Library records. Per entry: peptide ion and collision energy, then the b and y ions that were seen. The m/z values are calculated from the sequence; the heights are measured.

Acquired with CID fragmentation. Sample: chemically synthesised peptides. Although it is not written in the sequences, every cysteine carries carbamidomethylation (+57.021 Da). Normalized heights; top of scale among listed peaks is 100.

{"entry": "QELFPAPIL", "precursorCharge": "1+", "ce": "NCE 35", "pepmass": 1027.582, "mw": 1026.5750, "peak_mz": [510.329, 896.488, 686.351, 657.397, 342.239, 770.481, 518.261, 371.193, 783.404, 615.314, 413.276, 899.524], "ab": [100, 61, 37, 28, 22, 12, 9, 5, 3, 2, 2, 1], "annotation": ["y5", "b8", "b6", "y6", "y3", "y7", "b4", "b3", "b7", "b5", "y4", "y8"]}

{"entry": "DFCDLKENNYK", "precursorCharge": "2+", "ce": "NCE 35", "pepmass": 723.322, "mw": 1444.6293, "peak_mz": [665.808, 592.274, 667.305, 908.382, 908.484, 538.160, 538.262, 795.400, 1023.511, 651.244, 650.269, 1136.468, 1299.531, 423.133, 1183.541, 310.176, 424.219, 1022.425, 779.339, 454.695, 454.745, 568.737, 263.103, 512.259, 511.716, 390.173, 398.203, 334.156, 1330.610], "ab": [100, 34, 27, 24, 24, 22, 22, 21, 16, 12, 8, 6, 6, 5, 5, 4, 4, 3, 3, 3, 3, 3, 2, 1, 1, 1, 1, 1, 1], "annotation": ["y10(2+)", "y9(2+)", "y5", "b7", "y7", "b4", "y4", "y6", "y8", "b5", "b10(2+)", "b9", "b10", "b3", "y9", "y2", "y3", "b8", "b6", "b7(2+)", "y7(2+)", "b9(2+)", "b2", "y8(2+)", "b8(2+)", "b6(2+)", "y6(2+)", "y5(2+)", "y10"]}

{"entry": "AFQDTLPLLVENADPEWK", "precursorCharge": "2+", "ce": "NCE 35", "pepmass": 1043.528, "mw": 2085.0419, "peak_mz": [1410.726, 1412.742, 559.287, 988.437, 1087.505, 676.330, 1527.769, 1200.589, 999.551, 859.394, 674.314, 1098.619, 1523.810, 563.246, 934.475, 1227.662, 886.467, 462.198, 462.235, 333.192, 745.352, 1739.885, 1313.674, 1624.822, 1624.858, 1753.864, 1939.944, 1341.705, 1008.010, 705.867, 347.171, 870.446, 773.383, 762.409, 544.256, 657.340, 1867.944], "ab": [100, 33, 26, 24, 22, 21, 15, 10, 10, 10, 9, 8, 7, 4, 4, 4, 4, 3, 3, 3, 3, 2, 2, 2, 2, 2, 2, 2, 1, 1, 1, 1, 1, 1, 1, 1, 1], "annotation": ["y12", "b13", "y4", "y8", "y9", "b6", "b14", "y10", "b9", "y7", "y5", "b10", "y13", "b5", "y16(2+)", "b11", "b8", "b4", "y3", "y2", "y6", "y15", "y11", "b15", "y14", "b16", "b17", "b12", "y17(2+)", "y12(2+)", "b3", "y15(2+)", "b7", "y13(2+)", "y9(2+)", "y11(2+)", "y16"]}

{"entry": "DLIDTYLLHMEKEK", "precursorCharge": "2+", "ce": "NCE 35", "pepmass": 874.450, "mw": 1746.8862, "peak_mz": [801.392, 801.398, 646.339, 914.476, 1027.560, 816.937, 760.395, 703.853, 1190.624, 664.333, 1406.698, 1344.650, 834.424, 1291.672, 1084.567, 721.340, 1472.745, 1215.608, 533.293, 947.508, 558.277, 404.250, 342.202, 457.229, 276.155, 608.308, 1519.782, 595.816, 1601.788, 514.284], "ab": [100, 100, 49, 48, 41, 40, 34, 34, 30, 28, 26, 26, 25, 22, 21, 15, 14, 13, 9, 9, 8, 7, 5, 5, 5, 4, 4, 4, 3, 3], "annotation": ["y6", "b13(2+)", "y10(2+)", "y7", "y8", "y13(2+)", "y12(2+)", "y11(2+)", "y9", "y5", "y11", "b11", "b7", "y10", "b9", "b6", "b12", "b10", "y4", "b8", "b5", "y3", "b3", "b4", "y2", "b10(2+)", "y12", "y9(2+)", "b13", "y8(2+)"]}

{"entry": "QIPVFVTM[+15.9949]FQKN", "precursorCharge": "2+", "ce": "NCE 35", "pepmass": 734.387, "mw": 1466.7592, "peak_mz": [1226.624, 613.816, 1030.503, 784.366, 684.408, 668.360, 1207.618, 883.434, 785.456, 242.150, 670.358, 683.318, 585.340, 536.283, 261.156, 932.491, 1079.559, 438.271, 1129.571, 1335.713, 389.214, 565.289, 339.203, 442.221, 1339.708], "ab": [100, 96, 21, 20, 12, 12, 11, 10, 9, 7, 7, 5, 3, 3, 3, 3, 2, 2, 1, 1, 1, 1, 1, 1, 1], "annotation": ["y10", "y10(2+)", "y8", "y6", "b6", "b11(2+)", "b10", "y7", "b7", "b2", "y11(2+)", "y5", "b5", "y4", "y2", "b8", "b9", "b4", "y9", "b11", "y3", "y9(2+)", "b3", "y7(2+)", "y11"]}

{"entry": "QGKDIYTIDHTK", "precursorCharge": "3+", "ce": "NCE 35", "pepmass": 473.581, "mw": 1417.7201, "peak_mz": [500.246, 613.330, 714.378, 357.693, 495.766, 385.219, 636.815, 439.224, 307.169, 586.291, 705.357, 645.838, 429.209, 403.706, 353.182, 248.160, 553.280, 517.761, 806.404, 542.293, 186.087, 193.113, 250.627, 617.327, 877.441, 460.248, 147.113, 314.182, 215.108, 1034.515, 919.488, 157.595], "ab": [100, 82, 76, 62, 60, 25, 25, 24, 24, 20, 19, 17, 17, 15, 15, 14, 12, 10, 8, 7, 7, 6, 6, 5, 4, 4, 4, 3, 2, 2, 1, 1], "annotation": ["y4", "y5", "y6", "y6(2+)", "y8(2+)", "y3", "b11(2+)", "y7(2+)", "y5(2+)", "b10(2+)", "b6", "y11(2+)", "b4", "b7(2+)", "b6(2+)", "y2", "y9(2+)", "b9(2+)", "b7", "b5", "b2", "y3(2+)", "y4(2+)", "y10(2+)", "y7", "b8(2+)", "y1", "b3", "b4(2+)", "b9", "b8", "b3(2+)"]}

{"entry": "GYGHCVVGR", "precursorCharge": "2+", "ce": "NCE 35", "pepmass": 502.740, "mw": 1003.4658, "peak_mz": [392.698, 590.308, 364.187, 430.277, 784.388, 415.172, 387.174, 331.209, 773.340, 232.140, 674.271, 727.367, 575.203, 474.229, 221.092, 830.361, 175.119, 278.114, 288.105, 295.658, 208.090, 947.452], "ab": [100, 95, 64, 32, 32, 23, 20, 19, 18, 17, 14, 13, 13, 10, 4, 4, 3, 3, 1, 1, 1, 1], "annotation": ["y7(2+)", "y5", "y6(2+)", "y4", "y7", "b4", "b7(2+)", "y3", "b7", "y2", "b6", "y6", "b5", "y8(2+)", "b2", "b8", "y1", "b3", "b5(2+)", "y5(2+)", "b4(2+)", "y8"]}

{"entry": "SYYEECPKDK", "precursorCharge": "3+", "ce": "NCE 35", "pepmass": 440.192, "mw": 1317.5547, "peak_mz": [534.737, 251.103, 453.205, 616.269, 414.166, 388.684, 586.732, 776.361, 324.163, 487.287, 543.209, 647.318, 390.235, 147.113, 262.140, 672.251, 244.147, 905.403, 832.282, 929.335, 1057.430], "ab": [100, 45, 25, 9, 6, 6, 4, 3, 3, 2, 1, 1, 1, 1, 1, 1, 1, 1, 1, 1, 1], "annotation": ["y8(2+)", "b2", "y7(2+)", "y9(2+)", "b3", "y6(2+)", "b9(2+)", "y6", "y5(2+)", "y4", "b4", "y5", "y3", "y1", "y2", "b5", "y4(2+)", "y7", "b6", "b7", "b8"]}

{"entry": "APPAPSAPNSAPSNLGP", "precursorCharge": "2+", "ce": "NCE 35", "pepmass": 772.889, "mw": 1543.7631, "peak_mz": [961.474, 584.304, 592.309, 1208.591, 953.469, 337.187, 1372.686, 890.437, 655.341, 742.373, 1429.707, 1024.506, 521.272, 1259.601, 803.405, 266.150, 286.176, 1145.559, 689.362, 400.219, 487.251, 434.240, 1058.526, 856.416, 1111.538, 1376.680], "ab": [100, 81, 42, 39, 36, 26, 15, 10, 9, 8, 7, 7, 6, 6, 3, 3, 2, 2, 2, 1, 1, 1, 1, 1, 1, 1], "annotation": ["b11", "y6", "b7", "y13", "y10", "b4", "b15", "b10", "y7", "y8", "b16", "y11", "b6", "b14", "b9", "b3", "y3", "b13", "b8", "y4", "y5", "b5", "b12", "y9", "y12", "y15"]}

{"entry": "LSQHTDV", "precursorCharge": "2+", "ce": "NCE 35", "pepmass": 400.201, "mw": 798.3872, "peak_mz": [341.661, 599.278, 686.310, 682.315, 201.123, 466.241, 567.289, 233.113, 334.161, 471.220, 118.086, 343.659, 300.143, 329.182, 284.148, 236.114], "ab": [100, 94, 91, 85, 51, 18, 17, 13, 12, 12, 9, 4, 1, 1, 1, 1], "annotation": ["b6(2+)", "y5", "y6", "b6", "b2", "b4", "b5", "y2", "y3", "y4", "y1", "y6(2+)", "y5(2+)", "b3", "b5(2+)", "y4(2+)"]}

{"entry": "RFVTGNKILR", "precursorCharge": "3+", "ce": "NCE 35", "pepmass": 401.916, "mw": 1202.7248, "peak_mz": [288.203, 175.119, 561.314, 675.357, 504.293, 458.772, 529.382, 265.195, 304.177, 322.216, 350.727, 450.785, 803.452, 515.314, 201.147, 524.319, 700.446, 643.425, 801.494, 338.182, 252.650, 900.562, 401.251, 401.287, 281.161, 402.230, 403.245, 916.536, 202.126], "ab": [100, 77, 48, 43, 42, 39, 29, 21, 20, 14, 12, 12, 12, 10, 9, 7, 6, 4, 3, 2, 2, 1, 1, 1, 1, 1, 1, 1, 1], "annotation": ["y2", "y1", "b5", "b6", "b4", "b8(2+)", "y4", "y4(2+)", "b2", "y5(2+)", "y6(2+)", "y8(2+)", "b7", "b9(2+)", "y3(2+)", "y9(2+)", "y6", "y5", "y7", "b6(2+)", "b4(2+)", "y8", "y7(2+)", "y3", "b5(2+)", "b7(2+)", "b3", "b8", "b3(2+)"]}

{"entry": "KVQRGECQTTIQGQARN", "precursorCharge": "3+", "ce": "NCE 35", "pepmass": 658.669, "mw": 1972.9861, "peak_mz": [673.338, 545.279, 715.364, 923.453, 786.422, 544.269, 887.469, 651.335, 873.919, 594.793, 988.517, 807.904, 698.394, 493.745, 360.199, 488.258, 843.423, 743.875, 289.162, 512.330, 809.889, 429.716, 986.484, 858.425, 393.714, 569.352, 1301.663, 1188.579, 337.172, 1087.531, 444.238, 1116.576, 921.474, 1276.606, 349.701, 703.328, 285.180, 228.171, 356.229, 1462.670, 273.143, 1486.743], "ab": [100, 99, 63, 56, 40, 36, 35, 33, 32, 30, 16, 14, 13, 12, 11, 9, 8, 8, 7, 7, 6, 5, 5, 4, 4, 4, 4, 3, 3, 3, 3, 3, 2, 2, 1, 1, 1, 1, 1, 1, 1, 1], "annotation": ["y6", "y5", "b12(2+)", "y16(2+)", "y7", "b9(2+)", "y8", "b11(2+)", "y15(2+)", "b10(2+)", "y9", "b14(2+)", "b6", "b8(2+)", "y3", "y4", "b15(2+)", "b13(2+)", "y2", "b4", "y14(2+)", "b7(2+)", "b8", "b7", "y7(2+)", "b5", "b11", "b10", "y6(2+)", "b9", "y8(2+)", "y10", "b16(2+)", "y11", "b6(2+)", "y12(2+)", "b5(2+)", "b2", "b3", "y13", "y5(2+)", "b13"]}

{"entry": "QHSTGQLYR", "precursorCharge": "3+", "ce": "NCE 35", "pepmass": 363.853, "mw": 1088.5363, "peak_mz": [451.266, 320.146, 338.182, 226.137, 376.688, 290.166, 639.284, 511.226, 454.204, 318.677, 579.325, 256.117, 175.119, 458.220, 227.606, 266.125, 481.246, 412.717, 752.369, 636.346, 177.082, 824.426], "ab": [100, 70, 64, 26, 18, 16, 16, 15, 8, 6, 5, 5, 4, 3, 3, 3, 2, 1, 1, 1, 1, 1], "annotation": ["y3", "b6(2+)", "y2", "y3(2+)", "b7(2+)", "y4(2+)", "b6", "b5", "b4", "y5(2+)", "y4", "b5(2+)", "y1", "b8(2+)", "b4(2+)", "b2", "y8(2+)", "y7(2+)", "b7", "y5", "b3(2+)", "y7"]}